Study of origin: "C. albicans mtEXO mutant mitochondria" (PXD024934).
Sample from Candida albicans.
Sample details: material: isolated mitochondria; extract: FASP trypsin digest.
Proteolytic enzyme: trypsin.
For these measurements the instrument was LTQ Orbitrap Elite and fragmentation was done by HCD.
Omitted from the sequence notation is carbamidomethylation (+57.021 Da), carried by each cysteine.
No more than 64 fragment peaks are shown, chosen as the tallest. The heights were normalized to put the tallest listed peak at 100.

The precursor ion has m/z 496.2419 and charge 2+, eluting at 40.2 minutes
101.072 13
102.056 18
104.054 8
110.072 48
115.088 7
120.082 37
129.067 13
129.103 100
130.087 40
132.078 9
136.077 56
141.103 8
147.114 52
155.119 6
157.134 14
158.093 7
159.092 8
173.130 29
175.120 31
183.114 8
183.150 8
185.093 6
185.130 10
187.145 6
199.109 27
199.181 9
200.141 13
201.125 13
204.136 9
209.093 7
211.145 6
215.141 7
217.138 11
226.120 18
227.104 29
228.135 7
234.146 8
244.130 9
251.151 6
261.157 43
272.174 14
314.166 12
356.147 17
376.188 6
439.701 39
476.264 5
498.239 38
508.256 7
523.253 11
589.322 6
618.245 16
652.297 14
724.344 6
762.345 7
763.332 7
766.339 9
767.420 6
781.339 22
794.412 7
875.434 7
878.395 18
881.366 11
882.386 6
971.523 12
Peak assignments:
147.114,y1 +K
261.157,y2 +N
376.188,y3 +D
523.253,y4 +F
652.297,y5 +E
781.339,y6 +E
878.395,y7 +P
439.701,y7++
211.145,b2 +IP
129.103,y1-H2O
130.087,y1-NH3
244.130,y2-NH3
763.332,y6-H2O
183.150,a2
356.147,internal-PEE
618.245,internal-PEEFD
102.056,imm. E
120.082,imm. F
Call: IPEEFDNK (firm)
Formula: C44H66N10O16; Precursor error: +3.4 ppm; Cleavages seen: 7 of 7; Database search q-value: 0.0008; Source protein: Mitochondrial import inner membrane translocase subunit TIM44 (TIM44, Q5A7M2); Precursor neutral mass: 990.469 Da